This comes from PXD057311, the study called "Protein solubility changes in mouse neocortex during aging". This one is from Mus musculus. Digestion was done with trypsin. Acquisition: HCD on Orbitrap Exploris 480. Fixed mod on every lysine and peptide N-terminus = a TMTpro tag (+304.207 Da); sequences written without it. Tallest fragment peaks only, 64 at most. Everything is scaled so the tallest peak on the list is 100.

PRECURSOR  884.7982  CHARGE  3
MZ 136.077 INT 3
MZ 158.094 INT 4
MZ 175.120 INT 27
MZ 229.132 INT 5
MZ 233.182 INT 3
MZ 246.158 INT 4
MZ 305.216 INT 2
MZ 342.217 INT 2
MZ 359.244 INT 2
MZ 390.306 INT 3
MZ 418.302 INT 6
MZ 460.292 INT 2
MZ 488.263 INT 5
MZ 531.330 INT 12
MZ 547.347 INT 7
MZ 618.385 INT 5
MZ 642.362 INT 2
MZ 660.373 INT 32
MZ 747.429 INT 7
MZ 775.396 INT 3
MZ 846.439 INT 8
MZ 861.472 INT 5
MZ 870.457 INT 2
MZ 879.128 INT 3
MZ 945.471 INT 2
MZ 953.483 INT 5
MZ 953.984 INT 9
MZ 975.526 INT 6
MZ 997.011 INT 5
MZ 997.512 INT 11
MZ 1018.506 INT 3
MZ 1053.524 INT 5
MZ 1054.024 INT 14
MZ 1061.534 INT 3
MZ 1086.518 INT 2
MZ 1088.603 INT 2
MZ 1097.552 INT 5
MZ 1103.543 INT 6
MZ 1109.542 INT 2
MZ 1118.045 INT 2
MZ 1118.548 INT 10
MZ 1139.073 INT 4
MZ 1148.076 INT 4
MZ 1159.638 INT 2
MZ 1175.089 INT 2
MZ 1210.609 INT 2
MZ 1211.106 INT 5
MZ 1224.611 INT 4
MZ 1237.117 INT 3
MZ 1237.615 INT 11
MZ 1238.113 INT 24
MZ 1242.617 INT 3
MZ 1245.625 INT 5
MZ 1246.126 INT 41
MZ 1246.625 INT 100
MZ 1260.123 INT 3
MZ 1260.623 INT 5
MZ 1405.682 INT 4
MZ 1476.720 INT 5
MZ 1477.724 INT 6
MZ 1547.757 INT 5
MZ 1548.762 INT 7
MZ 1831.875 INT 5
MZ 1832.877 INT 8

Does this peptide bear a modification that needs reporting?
No modification to report.

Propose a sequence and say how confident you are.
LEAENNLAAYRQEADEATLAR
Confidence: 99%
Lower-ranked matches: none close

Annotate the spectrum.
136.08 imm(Y)
158.09 y1-17
175.12 y1
229.13 y2-17
246.16 y2
305.22 whole tag
342.22 y3-17
359.24 y3
390.31 a1
418.30 b1
460.29 y4
531.33 y5
547.35 b2
618.39 b3
642.36 y6-18
660.37 y6
747.43 b4
775.40 y7
846.44 y8
861.47 b5
879.13 p-17^3
953.48 y17^2
953.98 y17^2 M+1
997.01 b15^2
997.51 b15^2 M+1
1053.52 y19^2
1061.53 b16^2
1086.52 y10-17
1088.60 b7
1103.54 y10
1109.54 y20-17^2
1118.05 y20^2
1159.64 b8
1242.62 y11-17
1405.68 y12-17
1476.72 y13-17
1477.72 y13-17 M+1
1547.76 y14-17
1548.76 y14-17 M+1